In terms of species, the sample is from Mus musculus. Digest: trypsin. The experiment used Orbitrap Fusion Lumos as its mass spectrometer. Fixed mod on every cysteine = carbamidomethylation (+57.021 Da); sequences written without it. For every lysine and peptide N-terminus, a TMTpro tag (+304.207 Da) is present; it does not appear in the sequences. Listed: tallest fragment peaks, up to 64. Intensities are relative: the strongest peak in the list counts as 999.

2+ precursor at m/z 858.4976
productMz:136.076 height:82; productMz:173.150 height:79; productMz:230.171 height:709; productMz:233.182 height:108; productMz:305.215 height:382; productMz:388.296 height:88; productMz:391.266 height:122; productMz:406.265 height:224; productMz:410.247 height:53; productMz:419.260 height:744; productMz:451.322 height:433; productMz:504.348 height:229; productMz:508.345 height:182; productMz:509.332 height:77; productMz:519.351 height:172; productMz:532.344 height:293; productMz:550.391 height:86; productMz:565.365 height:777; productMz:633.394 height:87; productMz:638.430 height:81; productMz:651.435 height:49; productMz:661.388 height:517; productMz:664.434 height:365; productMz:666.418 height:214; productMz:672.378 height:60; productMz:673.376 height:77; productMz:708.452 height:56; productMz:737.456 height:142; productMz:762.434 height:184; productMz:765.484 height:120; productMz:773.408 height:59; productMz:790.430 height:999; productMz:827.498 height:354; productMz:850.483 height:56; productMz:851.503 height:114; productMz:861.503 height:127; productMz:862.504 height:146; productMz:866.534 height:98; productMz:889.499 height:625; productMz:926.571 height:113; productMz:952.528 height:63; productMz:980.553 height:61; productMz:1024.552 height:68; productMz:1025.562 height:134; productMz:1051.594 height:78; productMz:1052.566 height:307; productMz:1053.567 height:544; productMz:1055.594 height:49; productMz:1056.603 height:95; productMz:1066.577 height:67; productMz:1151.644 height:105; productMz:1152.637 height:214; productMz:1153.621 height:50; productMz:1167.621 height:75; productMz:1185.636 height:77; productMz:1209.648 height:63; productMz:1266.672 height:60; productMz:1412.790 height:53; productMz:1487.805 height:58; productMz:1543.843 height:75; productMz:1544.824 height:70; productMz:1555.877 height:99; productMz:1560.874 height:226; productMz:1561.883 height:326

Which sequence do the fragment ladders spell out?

Precursor m/z 858.4976 at 2+ works out to 1714.981 Da neutral mass.

From a start of water plus a proton (19.018), the y ions read from the C-terminal end:
y1 451.322: +432.304 = K(+304.21)
y2 508.345: +57.023 = G
y3 565.365: +57.020 = G
y4 664.434: +99.069 = V
y5 827.498: +163.064 = Y
y6 926.571: +99.073 = V
Last y ion to MH+: 789.42 = unidentified residues

We read the b series from the N-terminus, starting from a proton (1.007):
b1 419.260: +418.253 = N with the terminal +304.21
b2 532.344: +113.084 = L/I
b3 661.388: +129.044 = E
b4 790.430: +129.042 = E
b5 889.499: +99.069 = V
b6 1052.566: +163.067 = Y

Result: NIEEVYVGGK, 1714.975 Da (calculated). Telling L from I takes more than these masses.

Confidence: firm
Fragment assignments: 790.430 (b4); 565.365 (y3); 419.260 (b1); 889.499 (b5); 661.388 (b3); 451.322 (y1); 305.215 (intact tag); 664.434 (y4); 827.498 (y5); 1052.566 (b6); 532.344 (b2); 504.348 (a2); 762.434 (a4); 508.345 (y2); 861.503 (a5); 391.266 (a1); 926.571 (y6); 633.394 (a3); 136.076 (Y immonium); 1167.621 (y8-NH3); 773.408 (b4-NH3)
Probably co-isolated: TLFANTGGTVK (2+, m/z 859.01): 519.351 (b2); 550.391 (y2); 651.435 (y3); 666.418 (b3); 737.456 (b4); 765.484 (y5); 851.503 (b5); 866.534 (y6)